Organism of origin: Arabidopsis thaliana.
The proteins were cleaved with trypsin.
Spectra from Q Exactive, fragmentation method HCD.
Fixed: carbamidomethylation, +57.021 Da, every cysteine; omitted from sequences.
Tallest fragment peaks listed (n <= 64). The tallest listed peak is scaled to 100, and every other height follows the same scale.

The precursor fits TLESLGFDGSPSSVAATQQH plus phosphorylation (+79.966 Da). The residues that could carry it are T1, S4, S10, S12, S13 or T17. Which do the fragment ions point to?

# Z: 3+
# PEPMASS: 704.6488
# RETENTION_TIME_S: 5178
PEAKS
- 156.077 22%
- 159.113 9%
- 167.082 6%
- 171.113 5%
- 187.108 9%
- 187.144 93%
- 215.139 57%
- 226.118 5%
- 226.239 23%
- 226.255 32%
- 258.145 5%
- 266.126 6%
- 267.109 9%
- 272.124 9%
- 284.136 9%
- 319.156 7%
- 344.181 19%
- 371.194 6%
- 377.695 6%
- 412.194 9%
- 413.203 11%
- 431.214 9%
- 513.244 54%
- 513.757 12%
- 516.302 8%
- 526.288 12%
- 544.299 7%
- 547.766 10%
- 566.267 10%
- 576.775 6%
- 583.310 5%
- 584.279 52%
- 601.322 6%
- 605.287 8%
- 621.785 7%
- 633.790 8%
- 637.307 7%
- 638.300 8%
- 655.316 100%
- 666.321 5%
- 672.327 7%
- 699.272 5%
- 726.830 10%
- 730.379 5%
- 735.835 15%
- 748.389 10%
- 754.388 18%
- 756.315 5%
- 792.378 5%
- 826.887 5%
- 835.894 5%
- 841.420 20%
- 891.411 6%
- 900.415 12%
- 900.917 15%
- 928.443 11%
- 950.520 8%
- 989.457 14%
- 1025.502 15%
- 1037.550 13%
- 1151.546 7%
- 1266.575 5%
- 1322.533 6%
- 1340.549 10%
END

S10 accounts for y9 at 928.443 and y10 at 1025.502, which S12 cannot do. y8 at 841.420, y9 at 928.443 and y10 at 1025.502 can be explained by S10 but not by S13. Evidence: b4 at 431.214, b5 at 544.299 and b7 at 748.389. Fits S10. Does not fit S4. The modification is located at S10, i.e. TLESLGFDGS[Phospho]PSSVAATQQH.

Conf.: 0.99
Fragment assignments:
ion	m/z
y6	655.316
a2	187.144
b2	215.139
y4	513.244
y5	584.279
y1	156.077
y8	841.420
b3	344.181
y7	754.388
y18-98^2+ iso1	900.917
y15-98^2+	735.835
y10	1025.502
b10-98	989.457
y18-98^2+	900.415
b5-18	526.288
y9	928.443
b4-18	413.203
y5-18	566.267
y11-98^2+	547.766
b13-18	1340.549
b7	748.389
int(SV)	187.108
int(SV-28)	159.113
y2	284.136
y3	412.194
int(PSS)	272.124
y2-17	267.109
b4	431.214
a5	516.302
y13-98^2+	633.790
y12-98	1151.546
b5	544.299
y6-18^2+	319.156
y6-18	637.307
y2-18	266.126
b6	601.322
y7^2+	377.695
int(PSSV)	371.194
b7-18	730.379
y16-98^2+	792.378
y14^2+	756.315
y17-98^2+	835.894
int(SLG)	258.145
int(LG)	171.113
y13-98	1266.575
b6-18	583.310